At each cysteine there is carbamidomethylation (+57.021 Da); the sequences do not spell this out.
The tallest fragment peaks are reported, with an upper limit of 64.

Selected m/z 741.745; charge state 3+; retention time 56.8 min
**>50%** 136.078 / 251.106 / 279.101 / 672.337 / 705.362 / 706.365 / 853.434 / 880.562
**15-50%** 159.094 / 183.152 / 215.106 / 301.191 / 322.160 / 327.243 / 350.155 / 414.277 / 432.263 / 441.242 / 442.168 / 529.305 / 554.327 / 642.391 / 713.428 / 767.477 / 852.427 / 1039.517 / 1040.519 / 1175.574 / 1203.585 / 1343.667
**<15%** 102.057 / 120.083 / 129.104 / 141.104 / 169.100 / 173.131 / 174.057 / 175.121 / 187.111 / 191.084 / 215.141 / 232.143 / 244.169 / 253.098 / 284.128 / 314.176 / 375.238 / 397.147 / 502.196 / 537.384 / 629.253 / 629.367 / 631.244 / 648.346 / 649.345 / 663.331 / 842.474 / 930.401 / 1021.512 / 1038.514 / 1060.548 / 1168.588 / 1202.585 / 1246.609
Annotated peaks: 244.169 (y2 +PK), 301.191 (y3 +G), 414.277 (y4 +I), 529.305 (y5 +D), 642.391 (y6 +L), 713.428 (y7 +A), 842.474 (y8 +E), 1060.548 (y9 +W[+31.9898]), 1175.574 (y10 +D), 1246.609 (y11 +A), 1343.667 (y12 +P), 672.337 (y12^2+), 327.243 (b3 +KVV), 537.384 (b5 +PI), 767.477 (b7 +TE), 880.562 (b8 +I), 129.104 (y1-H2O), 663.331 (y12-H2O^2+), 375.238 (b7-H2O^2+), 284.128 (int(PAD)), 314.176 (int(EAL)), 441.242 (int(PITE)), 554.327 (int(PITEI)), 631.244 (int(PADW[+31.9898]E)), 102.057 (immonium E), 159.094 (immonium W)
Top hit: KVVPITEIPADW[+31.9898]EALDIGPK
Conf.: fairly high
Other possibilities: -
Mods: dioxidation on W12; Formula: C102H163N23O32; Calculated mass: 2222.1834 Da; Explained intensity: 38%; Bond coverage: 14 of 19; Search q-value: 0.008; Protein: Phosphoglycerate kinase (pgk, A0A1D2KJJ8); Residues: 279-298; Taxon: Brochothrix thermosphacta; Measured neutral mass: 2222.213 Da

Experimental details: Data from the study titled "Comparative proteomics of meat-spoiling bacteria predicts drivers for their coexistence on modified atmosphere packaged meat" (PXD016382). Sample details: material: bacterial cells; medium: meat simulation medium; time: exponential growth phase. Protease used: trypsin. MS/MS on Q Exactive HF-X, fragmentation by HCD.